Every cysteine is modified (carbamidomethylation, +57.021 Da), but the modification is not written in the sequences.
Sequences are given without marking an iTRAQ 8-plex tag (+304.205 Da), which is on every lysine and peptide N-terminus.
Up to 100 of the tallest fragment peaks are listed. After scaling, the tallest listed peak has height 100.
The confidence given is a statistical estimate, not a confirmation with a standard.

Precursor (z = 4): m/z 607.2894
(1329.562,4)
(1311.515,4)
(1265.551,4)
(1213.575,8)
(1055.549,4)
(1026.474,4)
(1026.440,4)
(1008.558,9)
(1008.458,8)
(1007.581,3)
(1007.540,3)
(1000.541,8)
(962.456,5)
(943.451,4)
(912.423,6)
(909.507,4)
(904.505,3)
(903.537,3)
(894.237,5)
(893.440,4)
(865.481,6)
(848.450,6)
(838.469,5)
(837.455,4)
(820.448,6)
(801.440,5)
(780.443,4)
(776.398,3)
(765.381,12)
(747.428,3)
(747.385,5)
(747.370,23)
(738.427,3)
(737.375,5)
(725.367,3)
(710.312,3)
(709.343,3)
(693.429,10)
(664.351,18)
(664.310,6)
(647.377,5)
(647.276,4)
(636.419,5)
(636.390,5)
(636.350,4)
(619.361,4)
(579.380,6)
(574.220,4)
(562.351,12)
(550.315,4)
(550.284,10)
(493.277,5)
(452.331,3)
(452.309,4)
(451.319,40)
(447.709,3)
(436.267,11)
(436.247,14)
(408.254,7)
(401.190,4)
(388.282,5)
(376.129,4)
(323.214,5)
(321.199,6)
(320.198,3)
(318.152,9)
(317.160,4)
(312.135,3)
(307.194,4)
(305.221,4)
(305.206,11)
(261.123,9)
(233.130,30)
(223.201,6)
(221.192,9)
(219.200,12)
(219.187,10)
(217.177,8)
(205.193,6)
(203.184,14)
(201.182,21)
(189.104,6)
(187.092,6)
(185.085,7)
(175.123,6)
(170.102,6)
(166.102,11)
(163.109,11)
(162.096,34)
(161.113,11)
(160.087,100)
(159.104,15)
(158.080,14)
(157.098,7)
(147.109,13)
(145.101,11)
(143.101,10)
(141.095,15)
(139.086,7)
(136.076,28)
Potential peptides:
1) MGGGGTM(ox)NMGDPYGSGGQK [0.98]
Modifications: oxidation on M7
Calculated monoisotopic mass: 2425.1286 Da
Share of listed intensity explained: 26%
Backbone bonds with an ion: 13 of 18
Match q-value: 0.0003
Protein match: Splicing factor, proline- and glutamine-rich (Sfpq, Q8VIJ6)
Location: 604-622
Order not fixed by the main ion series: M9-D11, Y13-G14
Matched peaks: 451.319 -> y1 | 579.380 -> y2 | 636.390 -> y3 | 693.429 -> y4 | 780.443 -> y5 | 1000.541 -> y7 | 436.247 -> b1 | 493.277 -> b2 | 664.351 -> b5 | 765.381 -> b6 | 912.423 -> b7 | 1026.474 -> b8 | 1329.562 -> b11 | 562.351 -> y2-NH3 | 619.361 -> y3-NH3 | 820.448 -> y6-NH3 | 747.370 -> b6-H2O | 1008.458 -> b8-H2O | 408.254 -> a1 | 636.350 -> a5 | 1213.575 -> parent++ | 136.076 -> immonium Y

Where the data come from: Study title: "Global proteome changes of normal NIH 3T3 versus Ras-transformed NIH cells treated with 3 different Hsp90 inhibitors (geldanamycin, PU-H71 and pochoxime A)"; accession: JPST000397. The material is from Mus musculus. Sample details: material: cultured fibroblast cells; time: 24 h treatment; medium: DMEM with 10% fetal bovine serum; mixed in run: normal NIH-3T3 and Ras-transformed NIH-3T3 cells treated with vehicle (DMSO), geldanamycin, PU-H71 or pochoxime A. Proteins were digested with trypsin. The data come from TripleTOF 5600.